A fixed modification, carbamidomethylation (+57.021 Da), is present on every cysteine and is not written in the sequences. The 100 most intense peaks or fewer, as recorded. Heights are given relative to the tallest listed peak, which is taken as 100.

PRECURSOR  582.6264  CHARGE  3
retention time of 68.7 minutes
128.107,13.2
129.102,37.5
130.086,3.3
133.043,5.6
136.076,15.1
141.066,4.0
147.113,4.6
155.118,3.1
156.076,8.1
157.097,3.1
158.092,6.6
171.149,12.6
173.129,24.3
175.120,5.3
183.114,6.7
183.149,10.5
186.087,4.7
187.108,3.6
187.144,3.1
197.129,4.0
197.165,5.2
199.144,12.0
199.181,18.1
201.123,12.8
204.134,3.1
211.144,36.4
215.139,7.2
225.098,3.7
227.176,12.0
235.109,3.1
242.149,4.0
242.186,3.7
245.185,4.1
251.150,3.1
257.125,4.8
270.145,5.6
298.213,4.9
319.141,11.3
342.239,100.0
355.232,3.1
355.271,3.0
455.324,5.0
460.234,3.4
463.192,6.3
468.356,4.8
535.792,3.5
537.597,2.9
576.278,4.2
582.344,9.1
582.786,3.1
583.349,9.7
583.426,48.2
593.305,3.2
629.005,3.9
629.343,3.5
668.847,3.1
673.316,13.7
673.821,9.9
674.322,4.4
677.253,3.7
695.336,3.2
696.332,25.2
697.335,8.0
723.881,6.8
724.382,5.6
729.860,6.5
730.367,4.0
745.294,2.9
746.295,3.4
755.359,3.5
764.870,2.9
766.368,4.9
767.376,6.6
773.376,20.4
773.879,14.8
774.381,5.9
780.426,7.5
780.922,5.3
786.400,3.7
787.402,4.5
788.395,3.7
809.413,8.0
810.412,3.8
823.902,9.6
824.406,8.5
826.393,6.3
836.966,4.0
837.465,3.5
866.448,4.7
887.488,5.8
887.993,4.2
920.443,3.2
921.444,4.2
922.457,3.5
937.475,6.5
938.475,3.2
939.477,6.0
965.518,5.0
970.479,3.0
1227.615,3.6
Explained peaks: 319.141 y2, 463.192 y4, 576.278 y5, 535.792 y9++, 593.305 y10++, 673.316 y11++, 729.860 y12++, 773.376 y13++, 823.902 y14++, 201.123 b2, 764.870 y13-NH3++, 183.114 b2-H2O, 270.145 b3-H2O, 173.129 a2, 355.232 int IQI, 133.043 imm C(cam), 136.076 imm Y, 673.821 y11++ isotope, 674.322 y11++ 2nd isotope, 730.367 y12++ isotope, 773.879 y13++ isotope, 774.381 y13++ 2nd isotope, 824.406 y14++ isotope
Peptide: VTSLCDRPIQIGSHY [almost certain]
Elemental formula: C75H120N22O24S
Monoisotopic mass: 1744.8567 Da
Mass error: +0.4 ppm
Matched intensity: 24%
Backbone bonds with an ion: 9 of 14
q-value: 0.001
Source protein: Urease (NEMVEDRAFT_v1g98292, A7RYZ6)
Taxon: Nematostella vectensis
Measured neutral mass: 1744.857 Da
Residues the ladder does not order: R7-Q10, G12-S13, H14-Y15

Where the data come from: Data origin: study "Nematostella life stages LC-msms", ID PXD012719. Biological source: Nematostella vectensis. Digestion: trypsin. Run on Q Exactive, fragmented with HCD.